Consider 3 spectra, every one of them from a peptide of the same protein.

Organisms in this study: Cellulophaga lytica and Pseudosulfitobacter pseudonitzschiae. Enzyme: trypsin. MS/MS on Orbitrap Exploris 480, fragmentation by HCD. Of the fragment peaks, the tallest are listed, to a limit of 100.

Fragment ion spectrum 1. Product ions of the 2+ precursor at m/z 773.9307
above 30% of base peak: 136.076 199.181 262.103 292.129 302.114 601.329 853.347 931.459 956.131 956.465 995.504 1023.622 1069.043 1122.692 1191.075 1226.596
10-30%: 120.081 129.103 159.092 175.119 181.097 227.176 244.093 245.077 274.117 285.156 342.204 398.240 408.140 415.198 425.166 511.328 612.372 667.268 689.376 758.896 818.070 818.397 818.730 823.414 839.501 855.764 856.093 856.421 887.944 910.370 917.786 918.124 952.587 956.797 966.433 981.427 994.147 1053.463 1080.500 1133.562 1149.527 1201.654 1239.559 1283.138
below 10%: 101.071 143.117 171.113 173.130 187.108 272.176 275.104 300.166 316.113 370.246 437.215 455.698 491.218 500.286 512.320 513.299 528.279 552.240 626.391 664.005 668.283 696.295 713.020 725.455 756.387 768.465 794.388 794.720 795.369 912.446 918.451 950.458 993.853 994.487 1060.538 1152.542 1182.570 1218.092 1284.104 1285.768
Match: AVNILKEALAVYQD (confident, 99%)
Matched peaks: {"Q immonium": 101.071, "Y immonium": 136.076, "a2": 143.117, "b2": 171.113, "y2-H2O": 244.093, "y2-NH3": 245.077, "y2": 262.103, "b3": 285.156, "a4": 370.246, "b4": 398.240, "y3-NH3": 408.140, "y3": 425.166, "b5": 511.328, "b10++": 512.320, "b7": 768.465, "b8": 839.501, "b9": 952.587, "b10": 1023.622, "b11": 1122.692, "b12": 1285.768}

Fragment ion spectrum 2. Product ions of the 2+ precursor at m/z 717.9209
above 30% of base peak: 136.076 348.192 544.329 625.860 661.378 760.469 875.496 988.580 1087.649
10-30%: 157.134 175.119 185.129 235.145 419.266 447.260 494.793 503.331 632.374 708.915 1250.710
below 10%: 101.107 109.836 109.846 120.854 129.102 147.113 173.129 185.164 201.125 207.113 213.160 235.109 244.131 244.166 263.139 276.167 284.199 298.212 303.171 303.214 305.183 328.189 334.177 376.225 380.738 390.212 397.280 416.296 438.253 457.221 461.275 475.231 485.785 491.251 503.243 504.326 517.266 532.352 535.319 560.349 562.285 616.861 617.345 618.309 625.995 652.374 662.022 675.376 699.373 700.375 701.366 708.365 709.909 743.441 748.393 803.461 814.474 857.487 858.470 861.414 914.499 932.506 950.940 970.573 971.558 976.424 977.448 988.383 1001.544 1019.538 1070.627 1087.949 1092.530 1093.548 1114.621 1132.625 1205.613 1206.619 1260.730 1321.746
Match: IAYVLDKESLKR (confident, 99%)
Matched peaks: {"K immonium": 101.107, "Y immonium": 136.076, "a2": 157.134, "int. SL-CO": 173.129, "y1": 175.119, "b2": 185.129, "int. VL-CO": 185.164, "int. SL": 201.125, "int. AY-CO": 207.113, "int. VL": 213.160, "int. AY": 235.109, "int. YV-CO": 235.145, "int. DK": 244.131, "int. YV": 263.139, "y2": 303.214, "int. VLD": 328.189, "int. AYV": 334.177, "b3": 348.192, "int. YVL": 376.225, "y6++": 380.738, "y3": 416.296, "a4": 419.266, "y7++": 438.253, "b4": 447.260, "y8-H2O++": 485.785, "int. YVLD": 491.251, "y8++": 494.793, "y4": 503.331, "a5": 532.352, "y9-H2O++": 535.319, "y9++": 544.329, "b5": 560.349, "y10-H2O++": 616.861, "y10-NH3++": 617.345, "y10++": 625.860, "y5": 632.374, "y11-H2O++": 652.374, "y11++": 661.378, "b6": 675.376, "parent-H2O++": 708.915, "y6-NH3": 743.441, "y6": 760.469, "b7": 803.461, "y7-H2O": 857.487, "y7-NH3": 858.470, "y7": 875.496, "b8-H2O": 914.499, "b8": 932.506, "y8-H2O": 970.573, "y8-NH3": 971.558, "y8": 988.580, "b9": 1019.538, "y9-NH3": 1070.627, "y9": 1087.649, "b10-H2O": 1114.621, "b10": 1132.625, "y10": 1250.710, "b11": 1260.730, "y11": 1321.746}

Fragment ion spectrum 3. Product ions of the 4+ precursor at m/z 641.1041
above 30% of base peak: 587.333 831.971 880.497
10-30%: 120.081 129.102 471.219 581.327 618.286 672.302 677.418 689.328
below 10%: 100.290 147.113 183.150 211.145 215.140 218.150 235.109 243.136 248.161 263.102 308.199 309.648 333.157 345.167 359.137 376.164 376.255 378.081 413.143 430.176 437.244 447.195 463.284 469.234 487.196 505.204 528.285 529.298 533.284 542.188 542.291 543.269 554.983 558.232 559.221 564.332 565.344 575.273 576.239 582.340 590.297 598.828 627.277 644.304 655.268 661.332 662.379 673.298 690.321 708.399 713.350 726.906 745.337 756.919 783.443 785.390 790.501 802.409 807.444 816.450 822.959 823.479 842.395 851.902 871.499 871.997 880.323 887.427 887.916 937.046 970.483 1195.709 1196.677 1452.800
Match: IENNFALPPIEEFEKLITSKTK (confident, 99%)
Matched peaks: {"F immonium": 120.081, "y1-H2O": 129.102, "y1": 147.113, "int. LP-CO": 183.150, "int. LP": 211.145, "a2": 215.140, "b2": 243.136, "y2": 248.161, "int. LPP": 308.199, "int. NFA": 333.157, "int. NNF": 376.164, "y3": 376.255, "int. NNFA": 447.195, "y4": 463.284, "b4": 471.219, "int. ENNF": 505.204, "y14+++": 554.983, "y5": 564.332, "y15+++": 587.333, "a5": 590.297, "b5": 618.286, "a6": 661.332, "y11++": 662.379, "b6-NH3": 672.302, "y6": 677.418, "b6": 689.328, "int. PPIEEF": 713.350, "y12++": 726.906, "int. PIEEFE": 745.337, "y13++": 783.443, "b7-NH3": 785.390, "y7": 790.501, "b7": 802.409, "y14-H2O++": 822.959, "y14++": 831.971, "y15-H2O++": 871.499, "y15-NH3++": 871.997, "y15++": 880.497, "y16++": 937.046, "y12": 1452.800}

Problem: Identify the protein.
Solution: Aminotransferase (Celly_0582, F0RAM4, Cellulophaga lytica).

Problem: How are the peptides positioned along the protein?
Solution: IENNFALPPIEEFEKLITSKTK (144-165), IAYVLDKESLKR (371-382), AVNILKEALAVYQD (383-396).

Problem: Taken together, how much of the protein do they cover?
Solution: Residues covered: 48; residues in the protein: 396; coverage: 12%.